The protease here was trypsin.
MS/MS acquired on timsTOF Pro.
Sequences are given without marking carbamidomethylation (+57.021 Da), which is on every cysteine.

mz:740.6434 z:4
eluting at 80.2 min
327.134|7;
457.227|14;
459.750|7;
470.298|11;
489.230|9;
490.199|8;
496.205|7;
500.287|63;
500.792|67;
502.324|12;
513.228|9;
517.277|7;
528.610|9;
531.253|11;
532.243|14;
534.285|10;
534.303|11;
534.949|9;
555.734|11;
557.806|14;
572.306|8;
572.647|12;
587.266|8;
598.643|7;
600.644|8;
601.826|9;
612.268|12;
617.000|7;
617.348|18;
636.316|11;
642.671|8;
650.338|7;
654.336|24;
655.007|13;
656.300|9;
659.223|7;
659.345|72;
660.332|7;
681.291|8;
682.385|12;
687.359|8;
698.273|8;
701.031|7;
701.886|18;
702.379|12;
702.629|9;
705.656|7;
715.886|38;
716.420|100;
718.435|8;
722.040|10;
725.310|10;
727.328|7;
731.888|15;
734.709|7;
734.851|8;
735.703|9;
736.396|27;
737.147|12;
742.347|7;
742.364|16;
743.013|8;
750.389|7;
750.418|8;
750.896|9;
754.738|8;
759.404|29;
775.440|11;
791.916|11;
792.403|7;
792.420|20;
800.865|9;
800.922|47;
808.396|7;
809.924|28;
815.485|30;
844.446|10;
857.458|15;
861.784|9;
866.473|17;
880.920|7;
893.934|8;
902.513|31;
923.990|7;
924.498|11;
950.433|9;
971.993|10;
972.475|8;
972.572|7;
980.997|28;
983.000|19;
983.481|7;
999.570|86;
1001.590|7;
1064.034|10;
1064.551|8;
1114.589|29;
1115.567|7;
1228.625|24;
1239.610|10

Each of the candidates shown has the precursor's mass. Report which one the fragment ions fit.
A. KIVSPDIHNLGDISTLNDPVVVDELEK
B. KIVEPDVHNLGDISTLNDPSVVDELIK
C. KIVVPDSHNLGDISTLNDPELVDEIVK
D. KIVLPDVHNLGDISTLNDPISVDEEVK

B fits best. b and y ion matches: 2 for A, 21 for B, 2 for C and 2 for D.

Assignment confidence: 0.99
Fragment ions:
y4	502.324
y5	617.348
y6	716.420
y7	815.485
y8	902.513
y9	999.570
y9^2+	500.287
y10	1114.589
y10^2+	557.806
y11	1228.625
b4	470.298
b6	682.385
b8^2+	459.750
b11^2+	601.826
b12^2+	659.345
b13^2+	715.886
b14^2+	759.404
b15^2+	809.924
b16^2+	866.473
b18^2+	980.997
b18^3+	654.336
b12-H2O^2+	650.338
b14-H2O^2+	750.389
b14-NH3^2+	750.896
b15-H2O^2+	800.922
b16-H2O^2+	857.458
b18-H2O^2+	971.993
b18-NH3^2+	972.475
b20-H2O^2+	1064.034
b20-NH3^2+	1064.551
prec-NH3^4+	736.396
int. VDEL	457.227
y9^2+ isotope	500.792